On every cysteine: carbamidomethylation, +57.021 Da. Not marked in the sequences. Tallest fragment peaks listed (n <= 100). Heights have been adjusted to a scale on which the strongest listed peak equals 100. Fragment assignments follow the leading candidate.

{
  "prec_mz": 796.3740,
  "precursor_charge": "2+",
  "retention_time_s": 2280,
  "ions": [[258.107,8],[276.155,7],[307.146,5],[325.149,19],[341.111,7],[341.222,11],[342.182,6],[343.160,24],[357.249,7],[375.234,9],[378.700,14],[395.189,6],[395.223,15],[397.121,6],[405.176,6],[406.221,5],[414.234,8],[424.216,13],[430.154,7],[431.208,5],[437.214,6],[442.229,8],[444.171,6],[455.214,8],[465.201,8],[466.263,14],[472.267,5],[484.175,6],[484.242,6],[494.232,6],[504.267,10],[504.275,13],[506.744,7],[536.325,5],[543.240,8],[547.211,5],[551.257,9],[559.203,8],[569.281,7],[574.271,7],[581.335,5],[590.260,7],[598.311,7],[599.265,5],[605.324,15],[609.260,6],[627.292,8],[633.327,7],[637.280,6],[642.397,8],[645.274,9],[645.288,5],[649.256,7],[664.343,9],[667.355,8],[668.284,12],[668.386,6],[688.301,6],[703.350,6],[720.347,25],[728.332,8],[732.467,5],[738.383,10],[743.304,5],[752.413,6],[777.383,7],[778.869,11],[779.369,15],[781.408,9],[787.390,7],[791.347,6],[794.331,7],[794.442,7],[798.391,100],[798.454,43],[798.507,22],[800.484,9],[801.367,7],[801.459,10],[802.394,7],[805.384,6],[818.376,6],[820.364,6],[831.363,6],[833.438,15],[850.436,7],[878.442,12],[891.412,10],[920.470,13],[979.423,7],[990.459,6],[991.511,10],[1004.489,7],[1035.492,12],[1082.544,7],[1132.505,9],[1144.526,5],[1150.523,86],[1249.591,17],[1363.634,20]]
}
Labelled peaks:
y3 +SIR	375.23
y4 +E	504.28
y5 +T	605.32
y6 +D	720.35
y7 +L	833.44
y8 +S	920.47
y9 +D	1035.49
y10 +D	1150.52
y11 +V	1249.59
y12 +N	1363.63
b3 +EVN	343.16
b4 +V	442.23
y10-H2O	1132.51
b3-H2O	325.15
b4-H2O	424.22
a4	414.23
internal NVDD	444.17
Proposed sequence: EVNVDDSLDTESIR (prob. 0.99)
Mods: none
Calculated monoisotopic mass: 1590.7373 Da
Precursor error: -2.4 ppm
Cleavages seen: 10 of 13
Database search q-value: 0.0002

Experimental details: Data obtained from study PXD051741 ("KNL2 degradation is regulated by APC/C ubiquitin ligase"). In terms of species, the sample is from Arabidopsis thaliana. Sample conditions: extract: IgG bead affinity purification, in-gel tryptic digest. Peptides were produced with trypsin as the protease. Run on maXis.